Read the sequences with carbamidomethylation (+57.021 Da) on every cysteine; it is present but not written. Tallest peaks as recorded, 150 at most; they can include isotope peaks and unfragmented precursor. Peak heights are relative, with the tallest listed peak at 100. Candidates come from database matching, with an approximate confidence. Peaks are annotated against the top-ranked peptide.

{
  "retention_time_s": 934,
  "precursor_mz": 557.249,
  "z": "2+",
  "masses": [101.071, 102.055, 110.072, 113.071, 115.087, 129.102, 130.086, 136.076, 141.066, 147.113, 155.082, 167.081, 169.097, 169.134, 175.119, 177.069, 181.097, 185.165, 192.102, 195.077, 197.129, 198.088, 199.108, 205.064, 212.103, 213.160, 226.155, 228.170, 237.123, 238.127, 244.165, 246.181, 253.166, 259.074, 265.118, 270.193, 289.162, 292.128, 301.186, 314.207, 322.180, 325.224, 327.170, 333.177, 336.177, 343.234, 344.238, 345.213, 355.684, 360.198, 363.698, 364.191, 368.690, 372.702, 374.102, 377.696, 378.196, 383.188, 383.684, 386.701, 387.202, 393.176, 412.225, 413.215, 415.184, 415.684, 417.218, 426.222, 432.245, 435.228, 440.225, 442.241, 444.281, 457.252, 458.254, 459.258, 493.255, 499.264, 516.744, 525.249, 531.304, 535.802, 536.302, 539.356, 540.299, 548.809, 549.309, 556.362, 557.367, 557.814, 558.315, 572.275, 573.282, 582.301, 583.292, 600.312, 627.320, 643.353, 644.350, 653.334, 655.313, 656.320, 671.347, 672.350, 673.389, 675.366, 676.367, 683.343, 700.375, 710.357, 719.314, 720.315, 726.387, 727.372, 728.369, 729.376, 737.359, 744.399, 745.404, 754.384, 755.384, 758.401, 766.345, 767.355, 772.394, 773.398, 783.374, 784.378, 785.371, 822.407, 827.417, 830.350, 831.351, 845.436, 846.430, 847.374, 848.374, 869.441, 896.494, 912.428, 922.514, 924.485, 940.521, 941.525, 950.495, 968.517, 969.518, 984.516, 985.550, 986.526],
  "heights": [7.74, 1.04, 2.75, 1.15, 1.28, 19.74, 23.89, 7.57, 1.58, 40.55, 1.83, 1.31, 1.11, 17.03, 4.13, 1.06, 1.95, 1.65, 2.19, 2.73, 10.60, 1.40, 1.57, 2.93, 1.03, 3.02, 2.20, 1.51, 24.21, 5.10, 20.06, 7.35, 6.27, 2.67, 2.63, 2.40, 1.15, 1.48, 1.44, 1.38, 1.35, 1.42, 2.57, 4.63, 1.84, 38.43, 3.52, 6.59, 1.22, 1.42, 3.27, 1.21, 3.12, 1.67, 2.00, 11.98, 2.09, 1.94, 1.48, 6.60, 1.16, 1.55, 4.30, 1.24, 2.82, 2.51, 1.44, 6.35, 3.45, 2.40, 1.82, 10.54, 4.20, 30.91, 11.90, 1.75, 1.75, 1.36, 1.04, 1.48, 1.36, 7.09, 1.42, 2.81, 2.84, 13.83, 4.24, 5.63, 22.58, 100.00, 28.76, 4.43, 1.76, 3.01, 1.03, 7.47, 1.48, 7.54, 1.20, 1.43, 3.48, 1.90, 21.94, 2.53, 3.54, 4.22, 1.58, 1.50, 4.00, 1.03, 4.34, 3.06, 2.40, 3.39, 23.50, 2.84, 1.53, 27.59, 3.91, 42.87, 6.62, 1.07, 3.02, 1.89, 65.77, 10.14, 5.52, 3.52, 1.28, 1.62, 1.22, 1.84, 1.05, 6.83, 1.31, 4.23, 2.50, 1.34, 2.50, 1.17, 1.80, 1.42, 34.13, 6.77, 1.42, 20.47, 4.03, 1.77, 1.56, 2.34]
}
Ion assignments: [(102.055, "immonium E"), (129.102, "y1-H2O"), (130.086, "y1-NH3"), (141.066, "b2-CH4SO"), (147.113, "y1"), (177.069, "a2"), (205.064, "b2"), (333.177, "y3"), (432.245, "y4"), (525.249, "prec-CH4SO^2+"), (675.366, "y7"), (676.367, "y7 iso1"), (758.401, "y8-CH4SO"), (822.407, "y8")]
Best candidate: M(ox)GSM(ox)GSVVGEK (0.90)
Formula: C43H76N12O18S2
Calculated monoisotopic mass: 1112.4842 Da
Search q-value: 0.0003
From protein: Acetyl-coenzyme A carboxylase carboxyl transferase subunit beta (accD, A0AAP7N5Z2)
Species: Bacillus amyloliquefaciens
Probably co-isolated: LRGDGTATPVK (2+, m/z 557.81): y2 246.181, b2 270.193, y3 343.234, b4 442.241, y4 444.281, b5 499.264, b6 600.312, b7 671.347, y7 673.389, b8 772.394, y9 845.436, b9 869.441, b10 968.517

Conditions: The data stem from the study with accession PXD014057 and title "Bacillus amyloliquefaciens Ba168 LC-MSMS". Organism of origin: Bacillus amyloliquefaciens. Recorded for this sample: strain: Ba168 (CGMCC 6462); material: culture supernatant proteins; medium: inorganic nitrogen medium (glucose, ammonium sulfate); time: 72 h; extract: ammonium sulfate precipitate, tryptic digest. The proteins were cleaved with trypsin. The peptides were measured on Q Exactive.